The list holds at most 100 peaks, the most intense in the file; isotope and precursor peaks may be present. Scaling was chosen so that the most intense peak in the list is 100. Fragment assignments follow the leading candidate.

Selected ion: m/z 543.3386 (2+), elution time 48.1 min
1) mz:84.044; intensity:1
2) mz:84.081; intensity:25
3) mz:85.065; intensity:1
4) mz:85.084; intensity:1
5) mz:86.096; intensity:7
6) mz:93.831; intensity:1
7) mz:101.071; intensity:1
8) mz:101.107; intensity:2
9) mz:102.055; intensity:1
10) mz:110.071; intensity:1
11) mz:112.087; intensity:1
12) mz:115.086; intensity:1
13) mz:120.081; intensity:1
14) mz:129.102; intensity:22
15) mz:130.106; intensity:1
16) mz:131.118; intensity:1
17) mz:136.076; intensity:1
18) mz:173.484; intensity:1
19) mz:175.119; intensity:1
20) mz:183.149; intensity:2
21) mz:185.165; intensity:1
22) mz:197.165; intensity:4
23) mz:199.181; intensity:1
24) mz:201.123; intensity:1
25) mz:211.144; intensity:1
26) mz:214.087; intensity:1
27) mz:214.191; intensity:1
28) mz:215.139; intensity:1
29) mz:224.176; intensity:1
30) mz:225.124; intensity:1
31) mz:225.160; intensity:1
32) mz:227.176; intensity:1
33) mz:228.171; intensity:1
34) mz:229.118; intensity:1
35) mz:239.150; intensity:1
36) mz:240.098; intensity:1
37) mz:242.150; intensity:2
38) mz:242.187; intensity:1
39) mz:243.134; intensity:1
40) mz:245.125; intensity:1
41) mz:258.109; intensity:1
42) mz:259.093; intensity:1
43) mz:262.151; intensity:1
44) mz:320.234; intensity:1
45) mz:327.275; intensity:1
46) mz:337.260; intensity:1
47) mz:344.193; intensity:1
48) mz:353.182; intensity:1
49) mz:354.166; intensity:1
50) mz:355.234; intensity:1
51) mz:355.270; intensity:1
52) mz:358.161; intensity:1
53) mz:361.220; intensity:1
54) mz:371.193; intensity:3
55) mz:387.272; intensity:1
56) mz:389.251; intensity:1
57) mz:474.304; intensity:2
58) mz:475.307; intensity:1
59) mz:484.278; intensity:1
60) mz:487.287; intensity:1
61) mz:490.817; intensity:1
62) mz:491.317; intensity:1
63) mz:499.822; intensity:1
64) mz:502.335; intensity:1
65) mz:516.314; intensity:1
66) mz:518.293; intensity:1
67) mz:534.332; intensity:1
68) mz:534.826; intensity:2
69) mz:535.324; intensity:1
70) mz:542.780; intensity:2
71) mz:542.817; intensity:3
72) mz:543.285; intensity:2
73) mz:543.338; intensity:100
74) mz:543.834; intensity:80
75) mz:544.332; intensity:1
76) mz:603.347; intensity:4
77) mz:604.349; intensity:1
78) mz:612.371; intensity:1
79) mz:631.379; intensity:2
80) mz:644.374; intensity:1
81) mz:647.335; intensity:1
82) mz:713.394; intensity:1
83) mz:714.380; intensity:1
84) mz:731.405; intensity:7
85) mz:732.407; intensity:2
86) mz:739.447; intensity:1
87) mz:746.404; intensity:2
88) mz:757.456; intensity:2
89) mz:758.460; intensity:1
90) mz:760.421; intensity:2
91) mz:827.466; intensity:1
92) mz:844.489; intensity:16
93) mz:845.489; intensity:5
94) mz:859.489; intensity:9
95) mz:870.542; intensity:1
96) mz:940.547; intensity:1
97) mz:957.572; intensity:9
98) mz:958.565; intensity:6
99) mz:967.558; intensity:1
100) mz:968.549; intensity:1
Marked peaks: {"262.151": "y2+ +RS", "361.220": "y3+ +V", "474.304": "y4+ +I", "603.347": "y5+ +E", "731.405": "y6+ +Q", "844.489": "y7+ +L", "957.572": "y8+ +L", "242.187": "b2+ +KL", "355.270": "b3+ +L", "612.371": "b5+ +QE", "490.817": "b8++ +IVR", "245.125": "y2-NH3+", "344.193": "y3-NH3+", "713.394": "y6-H2O+", "714.380": "y6-NH3+", "827.466": "y7-NH3+", "940.547": "y8-NH3+", "224.176": "b2-H2O+", "225.160": "b2-NH3+", "337.260": "b3-H2O+", "101.107": "a1+", "214.191": "a2+", "327.275": "a3+", "534.332": "precursor-H2O++", "534.826": "precursor-NH3++", "543.338": "precursor++", "353.182": "int. LQE-H2O", "355.234": "int. LLQ", "371.193": "int. LQE", "484.278": "int. LLQE", "84.044": "immonium E-H2O", "84.081": "immonium K-NH3", "86.096": "immonium L/I", "101.071": "immonium Q", "102.055": "immonium E", "112.087": "immonium R-NH3", "85.084": "immonium K-NH3 isotope", "475.307": "y4+ isotope", "491.317": "b8++ isotope", "535.324": "precursor-NH3++ isotope", "604.349": "y5+ isotope", "732.407": "y6+ isotope", "845.489": "y7+ isotope"}
Peptide call: KLLQEIVRS (99%)
Modified residues: none
Explained intensity: 55%
Bonds covered: 8 of 8
Another precursor seems to contribute: KVVEELTRI [z=2] - b2+ 228.171, y3+ 389.251, y4+ 502.335, y5+ 631.379, y6+ 760.421, y7+ 859.489

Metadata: Derived from Homo sapiens. Recorded for this sample: run type: fraction series; strain: SK-N-MC expressing HLA-A*02:01; material: cells; health: Ewing sarcoma; treatment: interferon gamma; dose: 100 IU/mL; time: 24 h; extract: HLA class I peptides (bb7.2 immunoprecipitation); fraction: 9. A protease was not used on the sample before the peptides were measured. Data were collected with HCD fragmentation on Orbitrap Fusion.